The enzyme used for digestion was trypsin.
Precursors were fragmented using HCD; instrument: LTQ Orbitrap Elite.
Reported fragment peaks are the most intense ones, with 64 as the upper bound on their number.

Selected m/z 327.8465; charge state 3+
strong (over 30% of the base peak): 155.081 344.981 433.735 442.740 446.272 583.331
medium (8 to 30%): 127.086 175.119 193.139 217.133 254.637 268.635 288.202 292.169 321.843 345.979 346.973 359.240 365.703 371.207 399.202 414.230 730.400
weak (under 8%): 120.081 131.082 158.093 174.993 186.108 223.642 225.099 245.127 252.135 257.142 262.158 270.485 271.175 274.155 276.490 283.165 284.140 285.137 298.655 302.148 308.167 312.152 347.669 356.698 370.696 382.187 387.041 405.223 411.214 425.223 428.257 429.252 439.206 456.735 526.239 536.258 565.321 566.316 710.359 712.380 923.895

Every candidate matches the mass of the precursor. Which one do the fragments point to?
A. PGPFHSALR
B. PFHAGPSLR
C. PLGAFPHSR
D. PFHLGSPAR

The answer is A. b and y ions matched to peaks: 18 for A, 6 for B, 4 for C and 4 for D.

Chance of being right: 99%
Annotated peaks: F immonium at 120.081, a2 at 127.086, b2 at 155.081, y1-NH3 at 158.093, y1 at 175.119, int. PF-CO at 217.133, y4(2+) at 223.642, int. HS at 225.099, int. PF at 245.127, b3 at 252.135, int. FH-CO at 257.142, b5(2+) at 268.635, y2-NH3 at 271.175, y7(3+) at 276.490, y5-H2O(2+) at 283.165, int. FH at 285.137, y2 at 288.202, y5(2+) at 292.169, int. GPF at 302.148, b6(2+) at 312.152, precursor-H2O(3+) at 321.843, b7(2+) at 347.669, y6-H2O(2+) at 356.698, y3 at 359.240, y6(2+) at 365.703, a4 at 371.207, int. PFH at 382.187, b4 at 399.202, y7-H2O(2+) at 405.223, y7(2+) at 414.230, y4-H2O at 428.257, y8-H2O(2+) at 433.735, int. GPFH at 439.206, y8(2+) at 442.740, y4 at 446.272, b5 at 536.258, y5-H2O at 565.321, y5 at 583.331, y6 at 730.400